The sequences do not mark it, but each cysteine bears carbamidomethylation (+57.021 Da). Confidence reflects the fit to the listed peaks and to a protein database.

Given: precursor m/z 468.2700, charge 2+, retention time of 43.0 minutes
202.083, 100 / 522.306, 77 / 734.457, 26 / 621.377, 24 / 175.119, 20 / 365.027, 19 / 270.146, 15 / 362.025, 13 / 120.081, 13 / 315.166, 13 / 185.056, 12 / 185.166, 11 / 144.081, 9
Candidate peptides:
#1 SNLVFLSR	0.99
Modified residues: none; Matched intensity: 81%; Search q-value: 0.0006; Protein: Zinc finger protein 516 (ZNF516, Q92618); Residues the ladder does not order: S1-N2, F5-S7
Peak labels:
immonium F: 120.081
y1: 175.119
b2-NH3: 185.056
b2: 202.083
b3: 315.166
y4: 522.306
y5: 621.377
y6: 734.457

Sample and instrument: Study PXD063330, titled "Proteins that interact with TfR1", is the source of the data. The biological material was derived from Homo sapiens. Sample details: material: cell lysate immunoprecipitate; genotype: stable Flag-TfR1 expression; treatment: anti-Flag pull-down (bait Flag-TfR1); extract: anti-Flag immunoprecipitation, gel-excised tryptic digest. Proteolysis: trypsin. Peptides were fragmented with HCD and the spectra were recorded on Q Exactive.